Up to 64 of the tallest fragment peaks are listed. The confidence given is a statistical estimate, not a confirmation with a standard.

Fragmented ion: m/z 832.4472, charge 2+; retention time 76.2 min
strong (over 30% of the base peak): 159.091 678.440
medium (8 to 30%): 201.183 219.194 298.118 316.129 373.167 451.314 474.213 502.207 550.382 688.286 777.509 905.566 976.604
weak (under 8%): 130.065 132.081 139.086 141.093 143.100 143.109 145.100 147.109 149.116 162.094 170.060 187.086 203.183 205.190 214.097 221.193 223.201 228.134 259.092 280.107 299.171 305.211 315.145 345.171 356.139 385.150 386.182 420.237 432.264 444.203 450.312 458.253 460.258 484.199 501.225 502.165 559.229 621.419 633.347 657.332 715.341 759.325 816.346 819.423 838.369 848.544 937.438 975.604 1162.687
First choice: (ac)-SWWWAGAVGAVK(itraq8), almost certain, 99%
Modifications: acetylation on the N-terminus and an iTRAQ 8-plex tag on K12 | Theoretical neutral mass: 1662.8825 Da | Bond coverage: 10 of 11 | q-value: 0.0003 | Measured neutral mass: 1662.880 Da | Order not shown by the fragments: S1-W2
Labelled peaks: 159.09 -> W immonium, 678.44 -> y4, 502.21 -> b3, 451.31 -> y1, 298.12 -> b2-H2O, 905.57 -> y7, 976.60 -> y8, 474.21 -> a3, 777.51 -> y5, 550.38 -> y2, 688.29 -> b4, 316.13 -> b2, 373.17 -> int(WW), 345.17 -> int(WW-CO), 621.42 -> y3, 816.35 -> b6, 759.33 -> b5, 848.54 -> y6, 305.21 -> cleaved tag, 1162.69 -> y9, 315.15 -> int(WAG), 386.18 -> int(WAGA), 484.20 -> b3-H2O, 228.13 -> int(GAV), 299.17 -> int(AGAV), 444.20 -> int(WWA), 501.23 -> int(WWAG)

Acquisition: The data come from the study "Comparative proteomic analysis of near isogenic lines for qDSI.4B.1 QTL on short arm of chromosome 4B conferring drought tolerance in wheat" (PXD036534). Species sampled: Triticum aestivum. Sample conditions: strain: near-isogenic line pair qDSI.4B.1-8; material: flag leaf; time: 7 days after anthesis; fraction: 8. The digest was prepared with trypsin. Mass spectrometer: Q Exactive HF.